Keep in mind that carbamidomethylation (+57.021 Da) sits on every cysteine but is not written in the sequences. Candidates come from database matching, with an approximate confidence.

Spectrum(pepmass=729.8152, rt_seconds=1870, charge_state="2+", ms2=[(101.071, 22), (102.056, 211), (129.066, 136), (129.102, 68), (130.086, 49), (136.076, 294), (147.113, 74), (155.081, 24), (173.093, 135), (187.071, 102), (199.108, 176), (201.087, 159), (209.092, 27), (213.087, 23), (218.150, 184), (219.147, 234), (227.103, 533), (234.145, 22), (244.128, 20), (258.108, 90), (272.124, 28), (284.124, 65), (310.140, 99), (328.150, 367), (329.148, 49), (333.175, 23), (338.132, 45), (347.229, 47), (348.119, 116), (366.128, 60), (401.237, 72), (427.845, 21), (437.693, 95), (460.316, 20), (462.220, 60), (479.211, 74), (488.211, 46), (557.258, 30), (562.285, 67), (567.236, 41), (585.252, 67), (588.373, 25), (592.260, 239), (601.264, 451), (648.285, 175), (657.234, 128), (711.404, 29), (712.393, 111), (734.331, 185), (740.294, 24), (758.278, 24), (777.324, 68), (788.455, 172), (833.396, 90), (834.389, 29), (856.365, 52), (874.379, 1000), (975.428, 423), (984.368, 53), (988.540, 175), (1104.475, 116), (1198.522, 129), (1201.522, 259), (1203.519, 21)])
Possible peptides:
* AGEPETPEGEEDAK, high
Modifications: none | Calculated monoisotopic mass: 1457.6158 Da | Mass error: +0.0 ppm | Share of listed intensity explained: 68% | Bond coverage: 11 of 13 | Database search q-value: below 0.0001 | Precursor neutral mass: 1457.616 Da | Order not fixed by the main ion series: A1-G2, G9-E10
Assigned peaks: a2 (101.071); immonium E (102.056); b2 (129.066); y1-H2O (129.102); y1-NH3 (130.086); y1 (147.113); internal GE (187.071); internal TP (199.108); internal EP-H2O (209.092); y2 (218.150); internal EP (227.103); b3 (258.108); internal GEP (284.124); internal PET-H2O (310.140); internal PET (328.150); y3 (333.175); y8++ (437.693); y4 (462.220); y9-H2O++ (479.211); a6 (557.258); b6-H2O (567.236); b6 (585.252); y11-H2O++ (592.260); y11++ (601.264); y6 (648.285); internal PEGEED (657.234); y7 (777.324); y8-H2O (856.365); y8 (874.379); y9 (975.428); y10 (1104.475); y11 (1201.522)

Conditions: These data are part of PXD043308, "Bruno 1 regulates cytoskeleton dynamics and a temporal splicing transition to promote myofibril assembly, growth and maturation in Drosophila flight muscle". Sample from Drosophila melanogaster. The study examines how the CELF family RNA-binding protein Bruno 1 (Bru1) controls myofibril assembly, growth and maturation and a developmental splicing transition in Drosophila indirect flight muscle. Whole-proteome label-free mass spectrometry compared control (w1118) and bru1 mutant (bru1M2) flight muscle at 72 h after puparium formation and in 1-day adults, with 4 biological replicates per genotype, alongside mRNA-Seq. Sample details: material: flight muscle. Protein cleavage by trypsin. Which instrument and fragmentation? Q Exactive HF and HCD.